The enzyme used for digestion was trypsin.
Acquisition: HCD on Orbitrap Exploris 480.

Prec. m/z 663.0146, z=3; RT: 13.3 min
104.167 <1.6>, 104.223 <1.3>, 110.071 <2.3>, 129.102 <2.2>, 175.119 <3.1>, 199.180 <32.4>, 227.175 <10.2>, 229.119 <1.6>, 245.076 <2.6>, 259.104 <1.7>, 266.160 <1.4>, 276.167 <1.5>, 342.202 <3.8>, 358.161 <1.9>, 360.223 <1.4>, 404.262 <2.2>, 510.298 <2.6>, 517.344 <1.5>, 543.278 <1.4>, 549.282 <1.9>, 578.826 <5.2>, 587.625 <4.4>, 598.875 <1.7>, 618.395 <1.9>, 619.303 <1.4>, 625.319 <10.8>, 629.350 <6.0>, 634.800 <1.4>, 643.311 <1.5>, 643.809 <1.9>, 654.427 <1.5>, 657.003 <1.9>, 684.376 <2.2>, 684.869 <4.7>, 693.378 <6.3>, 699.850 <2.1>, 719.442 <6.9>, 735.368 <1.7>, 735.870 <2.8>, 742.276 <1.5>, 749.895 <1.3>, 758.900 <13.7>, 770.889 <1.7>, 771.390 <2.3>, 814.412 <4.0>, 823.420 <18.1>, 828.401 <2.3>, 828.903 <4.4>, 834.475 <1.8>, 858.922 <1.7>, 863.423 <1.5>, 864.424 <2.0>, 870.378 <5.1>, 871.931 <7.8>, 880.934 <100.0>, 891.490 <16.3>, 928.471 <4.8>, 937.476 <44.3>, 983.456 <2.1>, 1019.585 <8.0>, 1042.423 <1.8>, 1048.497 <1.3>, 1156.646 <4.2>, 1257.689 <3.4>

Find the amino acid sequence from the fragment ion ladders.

The precursor m/z of 663.0146 at charge 3+ translates to a neutral mass of 1986.022 Da.

Here is the y series, read from the C-terminus and starting from water plus a proton (19.018):
y1 175.119: +156.101 = R
y2 276.167: +101.048 = T
y3 404.262: +128.095 = K
y4 517.344: +113.082 = L/I
y5 618.395: +101.051 = T
y6 719.442: +101.047 = T
y7 834.475: +115.033 = D
y8 891.490: +57.015 = G
y9 1019.585: +128.095 = K
y10 1156.646: +137.061 = H
y11 1257.689: +101.043 = T
Whole peptide (MH+) minus the last y ion: 729.34 = a stretch of undetermined residues

b series | from N-terminus | start H+ (1.007):
b2 227.175: +226.168 = maybe L/I + L/I
b3 342.202: +115.027 = D

The complement of y 1257.689 lies 388.15 from b 342.202: a stretch of undetermined residues

Sequence with mass gaps: [226.168 Da]D[388.15 Da]THKGDTTLKTR. L = Leu or Ile.

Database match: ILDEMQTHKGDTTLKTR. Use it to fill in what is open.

- IL: calculated 226.168, observed 226.168
- EMQ: calculated 388.142, observed 388.15
Its calculated mass is 1986.020 Da, and the precursor gives 1986.022.

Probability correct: 0.99
Fragment annotation:
110.071	imm H
175.119	y1
199.180	a2
227.175	b2
229.119	internal LD
245.076	internal DE
266.160	internal HK
276.167	y2
342.202	b3
358.161	internal LDE
360.223	y6 2+
404.262	y3
510.298	y9 2+
517.344	y4
549.282	y14 3+
578.826	y10 2+
587.625	y15 3+
618.395	y5
625.319	y16 3+
629.350	y11 2+
634.800	b11 2+
684.376	y12-H2O 2+
684.869	y12-NH3 2+
693.378	y12 2+
719.442	y6
749.895	y13-H2O 2+
758.900	y13 2+
814.412	y14-H2O 2+
823.420	y14 2+
834.475	y7
871.931	y15-H2O 2+
880.934	y15 2+
891.490	y8
928.471	y16-H2O 2+
937.476	y16 2+
1019.585	y9
1156.646	y10
1257.689	y11